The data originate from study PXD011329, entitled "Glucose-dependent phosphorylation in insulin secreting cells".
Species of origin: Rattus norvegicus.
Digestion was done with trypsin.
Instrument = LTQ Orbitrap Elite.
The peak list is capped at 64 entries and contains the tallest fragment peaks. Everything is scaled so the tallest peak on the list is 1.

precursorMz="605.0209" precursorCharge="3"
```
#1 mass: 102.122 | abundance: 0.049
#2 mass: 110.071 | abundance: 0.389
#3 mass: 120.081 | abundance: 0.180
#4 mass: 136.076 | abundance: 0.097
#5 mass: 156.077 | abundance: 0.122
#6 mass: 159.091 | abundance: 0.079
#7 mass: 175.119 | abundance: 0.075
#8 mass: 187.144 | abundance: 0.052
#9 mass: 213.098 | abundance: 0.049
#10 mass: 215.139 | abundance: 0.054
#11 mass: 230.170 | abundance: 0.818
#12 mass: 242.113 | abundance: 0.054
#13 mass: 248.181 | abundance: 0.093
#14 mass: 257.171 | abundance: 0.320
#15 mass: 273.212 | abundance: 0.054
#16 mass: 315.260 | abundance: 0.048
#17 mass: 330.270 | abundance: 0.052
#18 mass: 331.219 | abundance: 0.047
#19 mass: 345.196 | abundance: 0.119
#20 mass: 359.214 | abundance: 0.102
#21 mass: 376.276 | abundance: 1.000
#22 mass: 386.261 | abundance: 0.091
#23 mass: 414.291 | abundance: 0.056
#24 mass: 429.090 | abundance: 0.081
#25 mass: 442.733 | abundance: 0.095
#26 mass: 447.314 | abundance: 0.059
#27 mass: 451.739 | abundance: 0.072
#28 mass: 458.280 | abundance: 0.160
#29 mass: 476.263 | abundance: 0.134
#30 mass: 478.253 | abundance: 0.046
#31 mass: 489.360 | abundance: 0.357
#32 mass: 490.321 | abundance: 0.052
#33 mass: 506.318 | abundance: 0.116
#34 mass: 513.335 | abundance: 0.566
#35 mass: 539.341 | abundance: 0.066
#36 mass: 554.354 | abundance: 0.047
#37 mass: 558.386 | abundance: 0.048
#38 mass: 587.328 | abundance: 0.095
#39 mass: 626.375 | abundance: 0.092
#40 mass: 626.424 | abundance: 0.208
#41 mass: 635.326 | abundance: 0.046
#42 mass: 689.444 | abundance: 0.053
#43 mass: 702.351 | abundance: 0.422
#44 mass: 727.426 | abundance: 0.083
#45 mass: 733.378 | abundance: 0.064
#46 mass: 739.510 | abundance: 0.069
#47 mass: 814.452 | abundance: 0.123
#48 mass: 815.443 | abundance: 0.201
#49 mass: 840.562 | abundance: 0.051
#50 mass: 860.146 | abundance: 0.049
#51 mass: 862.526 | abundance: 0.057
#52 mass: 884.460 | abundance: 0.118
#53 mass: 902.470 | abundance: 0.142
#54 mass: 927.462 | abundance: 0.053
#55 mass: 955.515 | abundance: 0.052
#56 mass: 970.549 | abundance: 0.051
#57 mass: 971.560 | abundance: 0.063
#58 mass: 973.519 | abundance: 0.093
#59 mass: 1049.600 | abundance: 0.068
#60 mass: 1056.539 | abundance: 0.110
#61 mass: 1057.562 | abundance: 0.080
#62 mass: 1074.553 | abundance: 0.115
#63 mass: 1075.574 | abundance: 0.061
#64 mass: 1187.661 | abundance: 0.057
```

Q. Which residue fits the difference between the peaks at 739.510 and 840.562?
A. For a gap of 101.052, the match is threonine (T), with residue mass 101.048.

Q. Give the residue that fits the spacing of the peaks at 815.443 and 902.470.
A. Gap of 87.027 observed, consistent with residue mass 87.032 for serine (S).

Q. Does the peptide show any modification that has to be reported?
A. Yes, it is modified: a TMT 6/10/11-plex tag on the N-terminus and a TMT 6/10/11-plex tag on K12.

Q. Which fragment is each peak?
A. y1 +K[TMT6plex] = 376.276, y2 +H = 513.335, y2++ = 257.171, y3 +L = 626.424, y4 +L = 739.510, y5 +T = 840.562, b1 +[TMT6plex]-E = 359.214, b2 +V = 458.280, b3 +E = 587.328, b4 +D = 702.351, b5 +L = 815.443, b6 +S = 902.470, b7 +A = 973.519, b8 +T = 1074.553, b6-H2O = 884.460, b8-H2O = 1056.539, a1 = 331.219, TL-CO internal = 187.144, TL internal = 215.139, immonium H = 110.071, tag ion = 230.170

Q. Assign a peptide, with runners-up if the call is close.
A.
1) [TMT6plex]-EVEDLSATLLHK[TMT6plex], confident

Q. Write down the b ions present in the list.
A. b1, b2, b3, b4, b5, b6, b7 and b8.

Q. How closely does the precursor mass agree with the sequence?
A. Theoretical m/z = 605.0206, thus error = +0.6 ppm.

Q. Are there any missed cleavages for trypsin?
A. Missed cleavages: none.